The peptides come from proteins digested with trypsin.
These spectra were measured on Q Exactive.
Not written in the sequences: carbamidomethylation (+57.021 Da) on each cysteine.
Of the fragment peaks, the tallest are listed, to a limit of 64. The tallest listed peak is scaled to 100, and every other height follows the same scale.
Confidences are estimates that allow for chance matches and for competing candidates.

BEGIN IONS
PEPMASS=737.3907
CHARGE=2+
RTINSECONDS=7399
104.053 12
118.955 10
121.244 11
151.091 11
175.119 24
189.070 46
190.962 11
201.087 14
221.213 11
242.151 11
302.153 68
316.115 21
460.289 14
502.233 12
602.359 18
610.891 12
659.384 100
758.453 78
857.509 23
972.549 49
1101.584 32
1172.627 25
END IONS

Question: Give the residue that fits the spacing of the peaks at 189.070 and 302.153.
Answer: The residue mass of leucine or isoleucine (L/I) is 113.084, which matches the gap of 113.083.

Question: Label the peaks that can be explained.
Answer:
y1 175.119
y4 460.289
y6 602.359
y7 659.384
y8 758.453
y10 972.549
y11 1101.584
y12 1172.627
b2 189.070
b3 302.153
b5 502.233
int AE 201.087
int GLA 242.151
int AED 316.115
M immonium 104.053

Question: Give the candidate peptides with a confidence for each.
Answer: MGLAEDVVGAATAIR
Reliability: secure, 99%
Other contenders: n/a

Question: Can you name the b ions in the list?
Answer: b2, b3 and b5.